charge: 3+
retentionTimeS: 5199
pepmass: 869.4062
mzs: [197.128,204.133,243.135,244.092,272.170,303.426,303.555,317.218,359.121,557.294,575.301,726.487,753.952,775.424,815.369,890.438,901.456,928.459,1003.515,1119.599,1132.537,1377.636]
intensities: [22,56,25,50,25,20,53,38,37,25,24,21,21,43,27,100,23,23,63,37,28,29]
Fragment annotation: [(204.133, "y2"), (243.135, "int. EL"), (244.092, "b2"), (317.218, "y3"), (359.121, "b3"), (557.294, "y5-H2O"), (575.301, "y5"), (775.424, "y7"), (815.369, "b7"), (890.438, "y8"), (928.459, "b8"), (1003.515, "y9")]
Call: NEDLTELLNGMDEELDSLEELGK - probable, 90%
Calculated mass: 2605.1953 Da; Precursor error: +0.6 ppm; Cleavages seen: 10 of 22; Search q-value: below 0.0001; From protein: Ankyrin 3 (ANK3, A0AAA9RXF1); Protein positions: 1097-1119; Organism: Bos taurus; Order not shown by the fragments: N1-E2, L4-L7, N9-E14, S17-L18, G22-K23

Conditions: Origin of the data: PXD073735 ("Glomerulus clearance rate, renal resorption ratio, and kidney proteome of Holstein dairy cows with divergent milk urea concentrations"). The sample was taken from Bos taurus. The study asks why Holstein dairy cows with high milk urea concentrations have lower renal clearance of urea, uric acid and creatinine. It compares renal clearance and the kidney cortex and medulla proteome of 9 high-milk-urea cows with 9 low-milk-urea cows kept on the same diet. Sample details: strain: German Holstein; material: kidney cortex and medulla; medium: total mixed ration, 15% crude protein. Protease for the digest: trypsin. Instrument = Q Exactive HF.